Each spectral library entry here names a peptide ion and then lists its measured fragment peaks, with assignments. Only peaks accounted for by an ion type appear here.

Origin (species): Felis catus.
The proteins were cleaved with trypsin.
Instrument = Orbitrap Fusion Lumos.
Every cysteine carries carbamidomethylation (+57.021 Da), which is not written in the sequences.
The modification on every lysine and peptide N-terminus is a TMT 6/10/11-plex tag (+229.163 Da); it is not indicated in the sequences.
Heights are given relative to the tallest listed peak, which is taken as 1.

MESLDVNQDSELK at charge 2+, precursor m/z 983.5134
230.1697 (1.000) <tag ion>
376.2745 (0.899) <y1>
489.3611 (0.247) <y2>
490.2514 (0.458) <b2>
577.2854 (0.362) <b3>
705.4327 (0.303) <y4>
805.3951 (0.908) <b5>
1261.5878 (0.259) <b9>
Estimated confidence: high, 99%